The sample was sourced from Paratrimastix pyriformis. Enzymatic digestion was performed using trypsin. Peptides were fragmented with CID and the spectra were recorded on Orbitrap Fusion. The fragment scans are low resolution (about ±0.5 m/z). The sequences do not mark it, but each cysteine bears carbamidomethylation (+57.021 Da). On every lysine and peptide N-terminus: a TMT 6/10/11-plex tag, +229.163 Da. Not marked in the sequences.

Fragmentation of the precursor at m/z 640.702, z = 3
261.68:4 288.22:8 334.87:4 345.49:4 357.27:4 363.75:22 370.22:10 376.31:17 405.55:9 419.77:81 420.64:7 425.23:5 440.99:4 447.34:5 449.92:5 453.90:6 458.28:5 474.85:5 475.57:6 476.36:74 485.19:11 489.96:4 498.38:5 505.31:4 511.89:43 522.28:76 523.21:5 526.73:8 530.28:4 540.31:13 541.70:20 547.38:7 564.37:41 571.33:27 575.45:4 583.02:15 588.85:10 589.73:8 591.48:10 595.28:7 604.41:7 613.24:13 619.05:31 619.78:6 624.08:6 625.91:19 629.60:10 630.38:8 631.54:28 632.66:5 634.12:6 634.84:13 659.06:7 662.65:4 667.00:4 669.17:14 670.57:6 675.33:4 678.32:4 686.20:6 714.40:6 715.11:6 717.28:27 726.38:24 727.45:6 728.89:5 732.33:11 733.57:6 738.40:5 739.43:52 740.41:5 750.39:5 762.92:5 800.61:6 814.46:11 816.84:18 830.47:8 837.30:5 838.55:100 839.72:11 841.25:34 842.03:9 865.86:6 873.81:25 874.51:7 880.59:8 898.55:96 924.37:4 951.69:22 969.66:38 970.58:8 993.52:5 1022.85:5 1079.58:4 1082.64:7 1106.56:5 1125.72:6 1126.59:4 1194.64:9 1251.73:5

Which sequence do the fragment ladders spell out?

A precursor at m/z 640.702 with charge 3+ means a neutral mass of 1919.084 Da.

y-ion ladder, read starting at the C-terminus, from H2O plus a proton (19.018):
y2 288.22: +269.20 = possibly L/I + R
y3 425.23: +137.01 = H
y4 522.28: +97.05 = P
y5 669.17: +146.89 = F
y6 726.38: +57.21 = G
y7 841.25: +114.87 = D
y8 898.55: +57.30 = G
y9 969.66: +71.11 = A
y10 1082.64: +112.98 = L/I
Delta (MH+ - last y): 837.45 = a stretch of undetermined residues

b series, read from the N-terminus, beginning at a proton (1.007):
b2 458.28: +457.27 = possibly D + L/I, or E + V, or M + P, or N + N, after taking off the terminal +229.16
b3 571.33: +113.05 = L/I
b5 739.43: +168.10 = possibly A + P
b6 838.55: +99.12 = V
b7 951.69: +113.14 = L/I
b? 1079.58: +127.89 = possibly Q, or A + G
b? 1194.64: +115.06 = D
b? 1251.73: +57.09 = G

That gives <457.27>L<168.10>VLAGDGFPH<269.20>; these steps do not settle the rest. Any L could be I.

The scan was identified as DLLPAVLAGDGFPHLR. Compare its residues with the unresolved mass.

457.27 Da is [TMT6plex]-DL, whose residues add up to 457.274.
168.10 Da is PA, whose residues add up to 168.090.
269.20 Da is LR, whose residues add up to 269.185.
The whole peptide comes to 1919.083 Da, against 1919.084 measured.

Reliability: almost certain
Peak annotations: 838.55 = b6, 898.55 = y8, 419.77 = b6++, 522.28 = y4, 476.36 = b7++ or y9-H2O++, 739.43 = b5, 511.89 = b8++, 969.66 = y9, 841.25 = y7, 571.33 = b3, 873.81 = b15++, 726.38 = y6, 363.75 = y6++, 951.69 = b7, 541.70 = y10++, 816.84 = b14++, 669.17 = y5, 540.31 = b9++, 634.84 = prec-H2O+++, 485.19 = y9++, 732.33 = y14++, 839.72 = b6 M+1, 588.85 = b10-H2O++, 370.22 = b5++, 591.48 = y11++, 1194.64 = b10, 288.22 = y2, 970.58 = y9 M+1, 1082.64 = y10, 727.45 = y6 M+1, 449.92 = y8++, 425.23 = y3, 740.41 = b5 M+1, 523.21 = y4 M+1, 1251.73 = b11, 458.28 = b2, 1079.58 = b9, 675.33 = y13++